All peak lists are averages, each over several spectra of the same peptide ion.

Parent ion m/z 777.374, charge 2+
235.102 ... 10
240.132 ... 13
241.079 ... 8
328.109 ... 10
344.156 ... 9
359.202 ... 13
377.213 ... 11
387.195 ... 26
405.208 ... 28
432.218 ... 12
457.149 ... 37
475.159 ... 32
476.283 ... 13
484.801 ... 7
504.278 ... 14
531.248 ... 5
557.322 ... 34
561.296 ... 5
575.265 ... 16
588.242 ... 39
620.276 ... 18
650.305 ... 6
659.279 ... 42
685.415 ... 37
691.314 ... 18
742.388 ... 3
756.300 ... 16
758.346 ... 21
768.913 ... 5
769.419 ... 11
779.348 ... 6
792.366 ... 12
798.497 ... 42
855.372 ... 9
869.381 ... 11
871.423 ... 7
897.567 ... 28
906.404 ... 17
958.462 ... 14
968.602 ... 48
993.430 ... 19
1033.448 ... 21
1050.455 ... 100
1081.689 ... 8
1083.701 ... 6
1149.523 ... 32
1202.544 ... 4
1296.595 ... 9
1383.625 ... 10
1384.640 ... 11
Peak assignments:
mz,ion
432.218,y3 +HIY
620.276,y5 +GM
691.314,y6 +A
792.366,y7 +T
906.404,y8 +N
993.430,y9 +S
1050.455,y10 +G
1149.523,y11 +V
575.265,y11^2+
1296.595,y12 +F
1383.625,y13 +S
405.208,b4
504.278,b5 +V
561.296,b6 +G
240.132,b3-H2O
387.195,b4-H2O
377.213,a4
476.283,a5
344.156,NTAG internal
1384.640,y13 isotope
Top candidate: AVSFVGSNTAGMHIY (almost certain)
Calculated monoisotopic mass: 1552.7344 Da | Intensity explained: 42% | Cleavages seen: 10 of 14 | Residues the ladder does not order: A1-V2, G11-M12, H13-Y15

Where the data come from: The specimen is from Zea mays. Peptide fragmentation: CID.